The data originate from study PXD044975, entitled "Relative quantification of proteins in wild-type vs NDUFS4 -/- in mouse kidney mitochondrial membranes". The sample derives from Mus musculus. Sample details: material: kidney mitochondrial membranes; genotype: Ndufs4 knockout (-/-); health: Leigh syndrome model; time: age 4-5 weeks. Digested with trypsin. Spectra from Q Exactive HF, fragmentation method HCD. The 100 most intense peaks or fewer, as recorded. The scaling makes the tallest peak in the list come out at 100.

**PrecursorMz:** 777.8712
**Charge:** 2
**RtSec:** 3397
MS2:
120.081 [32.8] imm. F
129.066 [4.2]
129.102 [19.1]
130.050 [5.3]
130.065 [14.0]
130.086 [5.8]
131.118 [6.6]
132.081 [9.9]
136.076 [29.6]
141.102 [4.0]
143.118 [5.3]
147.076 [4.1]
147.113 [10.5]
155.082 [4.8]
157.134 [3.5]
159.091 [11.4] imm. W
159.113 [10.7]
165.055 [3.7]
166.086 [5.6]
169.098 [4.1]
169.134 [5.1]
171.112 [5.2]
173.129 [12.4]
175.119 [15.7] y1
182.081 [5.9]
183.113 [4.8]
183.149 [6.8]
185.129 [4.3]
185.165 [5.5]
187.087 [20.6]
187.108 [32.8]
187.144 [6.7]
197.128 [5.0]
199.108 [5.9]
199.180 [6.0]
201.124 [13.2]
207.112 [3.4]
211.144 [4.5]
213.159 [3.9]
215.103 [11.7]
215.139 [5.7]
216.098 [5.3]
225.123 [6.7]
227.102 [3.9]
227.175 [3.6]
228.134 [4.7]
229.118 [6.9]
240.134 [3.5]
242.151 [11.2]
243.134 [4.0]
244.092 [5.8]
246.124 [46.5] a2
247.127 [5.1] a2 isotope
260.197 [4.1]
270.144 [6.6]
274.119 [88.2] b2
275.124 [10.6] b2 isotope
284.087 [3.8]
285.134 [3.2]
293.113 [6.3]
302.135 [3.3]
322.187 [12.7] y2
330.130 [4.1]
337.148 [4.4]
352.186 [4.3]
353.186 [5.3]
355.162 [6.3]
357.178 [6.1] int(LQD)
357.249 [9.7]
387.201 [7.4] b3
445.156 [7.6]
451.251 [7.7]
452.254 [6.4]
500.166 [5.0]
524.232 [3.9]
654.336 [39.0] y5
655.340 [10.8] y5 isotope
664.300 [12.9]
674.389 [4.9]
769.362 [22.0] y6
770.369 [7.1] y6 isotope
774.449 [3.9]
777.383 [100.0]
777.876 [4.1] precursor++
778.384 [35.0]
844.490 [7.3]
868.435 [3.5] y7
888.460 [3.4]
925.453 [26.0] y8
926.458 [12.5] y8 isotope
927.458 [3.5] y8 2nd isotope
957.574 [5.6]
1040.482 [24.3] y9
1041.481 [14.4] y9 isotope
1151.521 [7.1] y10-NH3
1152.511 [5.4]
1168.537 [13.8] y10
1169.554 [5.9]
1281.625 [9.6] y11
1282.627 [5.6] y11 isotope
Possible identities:
1. SWLQDGVDGFQFR | near certain
Mods: none
Molecular formula: C71H99N19O21
Calculated monoisotopic mass: 1553.7263 Da
Matched intensity: 40%
Cleavages seen: 9 of 12
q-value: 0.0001
Species: Mus musculus
Precursor neutral mass: 1553.728 Da
Order not fixed by the main ion series: S1-W2, G9-Q11